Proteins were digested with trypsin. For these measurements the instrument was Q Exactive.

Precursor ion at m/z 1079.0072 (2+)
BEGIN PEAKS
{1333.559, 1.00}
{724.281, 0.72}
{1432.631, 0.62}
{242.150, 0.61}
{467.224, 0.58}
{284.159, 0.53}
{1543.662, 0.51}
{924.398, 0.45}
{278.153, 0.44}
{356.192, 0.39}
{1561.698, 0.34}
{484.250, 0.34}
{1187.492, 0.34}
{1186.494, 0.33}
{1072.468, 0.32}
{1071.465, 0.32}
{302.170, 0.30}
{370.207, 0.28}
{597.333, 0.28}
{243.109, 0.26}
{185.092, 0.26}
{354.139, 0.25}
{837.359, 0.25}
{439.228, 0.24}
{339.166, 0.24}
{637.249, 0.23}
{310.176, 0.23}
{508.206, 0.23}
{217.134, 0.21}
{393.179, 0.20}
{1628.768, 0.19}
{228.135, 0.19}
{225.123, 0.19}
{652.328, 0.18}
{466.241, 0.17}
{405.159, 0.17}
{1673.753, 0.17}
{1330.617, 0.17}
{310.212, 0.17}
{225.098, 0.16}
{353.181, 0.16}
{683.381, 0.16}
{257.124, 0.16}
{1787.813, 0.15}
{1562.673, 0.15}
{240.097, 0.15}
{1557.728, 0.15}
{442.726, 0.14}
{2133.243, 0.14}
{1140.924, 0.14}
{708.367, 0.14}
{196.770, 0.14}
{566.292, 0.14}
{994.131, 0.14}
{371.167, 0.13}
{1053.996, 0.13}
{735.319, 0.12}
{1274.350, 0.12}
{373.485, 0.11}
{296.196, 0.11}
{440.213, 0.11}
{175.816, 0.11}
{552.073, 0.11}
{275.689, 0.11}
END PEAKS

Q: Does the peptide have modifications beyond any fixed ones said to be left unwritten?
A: The answer is no.

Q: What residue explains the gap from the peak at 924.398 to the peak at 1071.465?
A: The interval measures 147.067 and matches phenylalanine (F), residue mass 147.068.

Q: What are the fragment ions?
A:
278.153: y2 +MK
393.179: y3 +D
508.206: y4 +D
637.249: y5 +E
724.281: y6 +S
837.359: y7 +L
924.398: y8 +S
1071.465: y9 +F
1186.494: y10 +D
1333.559: y11 +F
1432.631: y12 +V
1787.813: y15 +NLQ
242.150: b2 +IQ
370.207: b3 +Q
484.250: b4 +N
597.333: b5 +L
1543.662: y13-NH3
225.123: b2-NH3
353.181: b3-NH3
466.241: b4-H2O
467.224: b4-NH3
708.367: b6-NH3
228.135: int. NL
243.109: int. QN
257.124: int. QQ
356.192: int. QNL
371.167: int. QQN
1072.468: y9 isotope
1187.492: y10 isotope

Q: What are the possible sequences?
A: IQQNLQVFDFSLSEDDMK (0.99)

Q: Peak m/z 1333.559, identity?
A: What appears at m/z 1333.559 is y11, namely the last 11 residues (FDFSLSEDDMK), charge 1+.